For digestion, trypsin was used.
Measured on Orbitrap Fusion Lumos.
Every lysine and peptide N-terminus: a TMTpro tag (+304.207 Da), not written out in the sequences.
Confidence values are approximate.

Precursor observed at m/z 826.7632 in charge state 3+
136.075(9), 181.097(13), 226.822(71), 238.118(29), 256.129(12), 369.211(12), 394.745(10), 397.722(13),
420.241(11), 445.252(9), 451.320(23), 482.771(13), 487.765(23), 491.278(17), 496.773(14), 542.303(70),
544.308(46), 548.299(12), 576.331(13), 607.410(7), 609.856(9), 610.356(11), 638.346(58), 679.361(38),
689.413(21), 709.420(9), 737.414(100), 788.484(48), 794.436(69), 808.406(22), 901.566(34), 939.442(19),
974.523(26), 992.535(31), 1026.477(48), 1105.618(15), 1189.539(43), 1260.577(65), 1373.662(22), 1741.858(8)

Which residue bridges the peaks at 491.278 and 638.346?
The residue mass of phenylalanine (F) is 147.068, which matches the gap of 147.068.

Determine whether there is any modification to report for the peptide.
None to report.

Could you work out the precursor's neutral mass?
Multiplying (m/z − 1.00728) by 3 gives a neutral mass of 2477.268 Da.

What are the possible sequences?
DAFVGPTLIAYSMEHPGAAAR
Estimated confidence: secure
Lower-ranked matches: none found

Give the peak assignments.
imm(Y) = 136.075, GPT-H2O internal = 238.118, GPT internal = 256.129, GPTL internal = 369.211, b1+ = 420.241, y5+ = 445.252, b2+ = 491.278, y6+ = 542.303, a3+ = 610.356, b3+ = 638.346, y7+ = 679.361, a4+ = 709.420, b4+ = 737.414, b5+ = 794.436, y8+ = 808.406, y9+ = 939.442, b7-H2O+ = 974.523, b7+ = 992.535, y10+ = 1026.477, b8+ = 1105.618, y11+ = 1189.539, y12+ = 1260.577, y13+ = 1373.662, y17+ = 1741.858

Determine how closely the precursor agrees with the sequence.
By calculation the m/z is 826.7639, which means an error of -0.8 ppm.

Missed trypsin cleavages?
No site was missed.